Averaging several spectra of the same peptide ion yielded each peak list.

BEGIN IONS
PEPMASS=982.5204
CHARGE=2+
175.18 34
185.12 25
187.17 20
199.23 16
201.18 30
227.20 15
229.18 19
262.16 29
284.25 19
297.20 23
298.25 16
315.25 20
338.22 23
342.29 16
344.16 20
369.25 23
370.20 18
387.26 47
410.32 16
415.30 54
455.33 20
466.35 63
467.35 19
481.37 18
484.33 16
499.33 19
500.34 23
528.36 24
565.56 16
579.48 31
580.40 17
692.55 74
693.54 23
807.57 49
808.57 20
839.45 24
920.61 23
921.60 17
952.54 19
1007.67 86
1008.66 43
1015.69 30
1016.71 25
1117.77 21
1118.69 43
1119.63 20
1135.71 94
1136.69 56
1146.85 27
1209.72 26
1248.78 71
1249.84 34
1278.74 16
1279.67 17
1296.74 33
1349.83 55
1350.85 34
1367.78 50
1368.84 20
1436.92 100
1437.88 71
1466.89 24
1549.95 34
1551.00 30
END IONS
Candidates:
#1 ADDILSTLQSLDLIQYR [near certain]
Elemental formula: C86H142N22O30
Theoretical neutral mass: 1963.0262 Da
Backbone bonds with an ion: 14 of 16
Stretches of unproven order: A1-D2, D3-I4
Annotated peaks: 175.18: y1, 338.22: y2, 466.35: y3, 579.48: y4, 692.55: y5, 807.57: y6, 920.61: y7, 1007.67: y8, 1135.71: y9, 1248.78: y10, 1349.83: y11, 1436.92: y12, 1549.95: y13, 187.17: b2, 415.30: b4, 528.36: b5, 1117.77: y9-H2O, 1118.69: y9-NH3, 284.25: b3-H2O, 1367.78: b13-H2O, 387.26: a4, 500.34: a5, 467.35: y3 isotope, 693.54: y5 isotope, 808.57: y6 isotope, 921.60: y7 isotope, 1008.66: y8 isotope, 1119.63: y9-NH3 isotope, 1136.69: y9 isotope, 1249.84: y10 isotope, 1350.85: y11 isotope, 1437.88: y12 isotope, 1551.00: y13 isotope

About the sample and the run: The origin of the sample is Zea mays. Fragmentation: HCD. Fragment m/z values are accurate only to about 0.5.